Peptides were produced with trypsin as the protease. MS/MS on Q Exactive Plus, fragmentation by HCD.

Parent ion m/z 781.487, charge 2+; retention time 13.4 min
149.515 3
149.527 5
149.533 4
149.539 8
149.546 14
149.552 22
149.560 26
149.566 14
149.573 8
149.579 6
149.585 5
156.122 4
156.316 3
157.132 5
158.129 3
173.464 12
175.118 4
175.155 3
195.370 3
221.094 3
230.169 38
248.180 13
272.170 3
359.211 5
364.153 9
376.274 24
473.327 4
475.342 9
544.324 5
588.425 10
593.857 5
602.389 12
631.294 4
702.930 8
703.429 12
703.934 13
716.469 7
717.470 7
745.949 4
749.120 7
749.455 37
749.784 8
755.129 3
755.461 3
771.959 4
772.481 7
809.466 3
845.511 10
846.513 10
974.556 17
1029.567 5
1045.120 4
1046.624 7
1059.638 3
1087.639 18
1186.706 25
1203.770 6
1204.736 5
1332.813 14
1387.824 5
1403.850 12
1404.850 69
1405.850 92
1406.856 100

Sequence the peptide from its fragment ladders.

Given a precursor m/z of 781.487 and a charge of 2+, the neutral mass equals 1560.959 Da.

The y ions, taken from the C-terminus, build up from water plus a proton (19.018):
y1 376.274: +357.256 = K(+229.16)
y2 475.342: +99.068 = V
y3 588.425: +113.083 = L/I
y4 717.470: +129.045 = E
y5 846.513: +129.043 = E
y6 1203.770: +357.257 = K(+229.16)
Whole peptide (MH+) minus the last y ion: 358.20 = E with the terminal +229.16

For the b series, read from the N-terminus and start from a proton (1.007):
b1 359.211: +358.204 = E with the terminal +229.16
b2 716.469: +357.258 = K(+229.16)
b3 845.511: +129.042 = E
b4 974.556: +129.045 = E
b5 1087.639: +113.083 = L/I
b6 1186.706: +99.067 = V
Taking water and the last b ion from MH+ leaves 357.25 = K(+229.16)

The assignment is [+229.1629]-EK[+229.1629]EEIVK[+229.1629], and calculation gives its mass as 1560.970 Da. The mass differences alone cannot distinguish L from I.

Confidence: almost certain
Peak assignments: 230.169: cleaved tag, 359.211: b1+, 376.274: y1+, 475.342: y2+, 544.324: b5++, 588.425: y3+, 593.857: b6++, 602.389: y6++, 716.469: b2+, 717.470: y4+, 772.481: prec-H2O++, 845.511: b3+, 846.513: y5+, 974.556: b4+, 1059.638: a5+, 1087.639: b5+, 1186.706: b6+, 1203.770: y6+